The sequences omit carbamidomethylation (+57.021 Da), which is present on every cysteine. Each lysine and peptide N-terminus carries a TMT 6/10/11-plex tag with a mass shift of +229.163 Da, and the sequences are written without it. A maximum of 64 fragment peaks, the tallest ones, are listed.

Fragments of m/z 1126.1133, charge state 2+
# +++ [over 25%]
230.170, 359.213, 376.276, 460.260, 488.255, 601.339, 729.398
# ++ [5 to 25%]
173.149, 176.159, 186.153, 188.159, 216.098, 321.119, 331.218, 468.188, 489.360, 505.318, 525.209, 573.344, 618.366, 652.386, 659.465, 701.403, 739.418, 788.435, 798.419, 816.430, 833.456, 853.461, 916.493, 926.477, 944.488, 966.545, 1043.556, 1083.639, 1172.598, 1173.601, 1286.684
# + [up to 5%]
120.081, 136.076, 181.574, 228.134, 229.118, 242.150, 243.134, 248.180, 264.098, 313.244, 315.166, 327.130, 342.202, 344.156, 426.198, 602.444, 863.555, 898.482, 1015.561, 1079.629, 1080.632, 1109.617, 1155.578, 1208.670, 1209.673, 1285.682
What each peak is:
- y1 +K, 376.276
- y2 +E, 505.318
- y3 +F, 652.386
- y4 +S, 739.418
- y5 +N, 853.461
- y6 +L, 966.545
- y7 +L, 1079.629
- y8 +E, 1208.670
- b1 +E, 359.213
- b2 +E, 488.255
- b3 +L, 601.339
- b4 +Q, 729.398
- b5 +S, 816.430
- b6 +Q, 944.488
- b7 +V, 1043.556
- b8 +E, 1172.598
- b9 +L, 1285.682
- b5-H2O, 798.419
- b6-H2O, 926.477
- b8-NH3, 1155.578
- a1, 331.218
- a2, 460.260
- a3, 573.344
- a4, 701.403
- a5, 788.435
- a6, 916.493
- a7, 1015.561
- internal-QS, 216.098
- internal-QV, 228.134
- internal-VE, 229.118
- internal-LQ, 242.150
- internal-EL, 243.134
- internal-SQV, 315.166
- internal-VEL, 342.202
- internal-QSQ, 344.156
- imm(F), 120.081
- cleaved tag, 230.170
- y7 13C, 1080.632
- b8 13C, 1173.601
- y8 13C, 1209.673
- b9 13C, 1286.684
Proposed peptides:
1. EELQSQVELLNSFEK (99%)
Monoisotopic mass: 2250.2149 Da
Matched intensity: 83%
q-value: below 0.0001
Observed mass: 2250.212 Da
Residues whose order the peaks leave open: none

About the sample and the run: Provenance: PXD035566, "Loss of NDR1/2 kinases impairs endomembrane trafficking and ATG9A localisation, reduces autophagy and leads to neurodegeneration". The sample originates from Mus musculus. Sample conditions: strain: C57BL/6J background; material: hippocampus; time: postnatal day 20; extract: total proteome (phospho-enrichment flow-through), high-pH reversed-phase fraction; tmt mix: 5 control and 5 Ndr1/2 double knockout hippocampi; fraction: high-pH fraction 4. The protease used was trypsin. Spectra from Orbitrap Eclipse, fragmentation method HCD.